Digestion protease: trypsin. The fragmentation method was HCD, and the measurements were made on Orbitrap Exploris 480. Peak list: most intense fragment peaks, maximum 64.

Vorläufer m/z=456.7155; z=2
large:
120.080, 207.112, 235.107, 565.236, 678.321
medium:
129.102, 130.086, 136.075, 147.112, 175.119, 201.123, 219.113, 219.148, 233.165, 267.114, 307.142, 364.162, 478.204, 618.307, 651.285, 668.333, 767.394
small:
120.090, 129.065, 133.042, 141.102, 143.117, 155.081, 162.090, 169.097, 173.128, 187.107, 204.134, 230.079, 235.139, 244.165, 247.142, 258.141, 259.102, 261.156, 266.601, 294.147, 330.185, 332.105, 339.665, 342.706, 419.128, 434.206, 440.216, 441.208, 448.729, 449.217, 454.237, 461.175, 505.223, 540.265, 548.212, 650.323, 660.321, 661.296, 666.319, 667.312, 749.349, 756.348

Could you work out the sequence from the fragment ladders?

Precursor neutral mass is 911.416 Da (m/z 456.7155, charge state 2+).

Take water plus a proton (19.018) as the start and read the y series from the C-terminus:
y1 147.112: +128.094 = K
y2 307.142: +160.030 = C(+57.02)
y3 364.162: +57.020 = G
y4 478.204: +114.042 = N
y5 565.236: +87.032 = S
y6 678.321: +113.085 = L/I
How far from the last y ion to MH+? 234.10 = perhaps A + Y, or F + S, or H + P (order unknown)

Sequence with mass gaps: [234.10]LSNGC[+57.0215]K. Each L may be isoleucine.

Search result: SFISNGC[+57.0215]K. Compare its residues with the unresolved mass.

234.10 Da is SF, whose residues add up to 234.100.
The peptide's calculated mass is 911.417 Da.

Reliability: 99%
Explained peaks: a2 = 207.112, y6 = 678.321, y5 = 565.236, imm F = 120.080, b2 = 235.107, y1-18 = 129.102, y1 = 147.112, y4 = 478.204, y3 = 364.162, y2 = 307.142, internal-IS = 201.123, y1-17 = 130.086, y5-17 = 548.212, internal-IS-28 = 173.128, internal-SNG = 259.102, y4-17 = 461.175, imm C(cam) = 133.042, y6^2 = 339.665, y6-17 = 661.296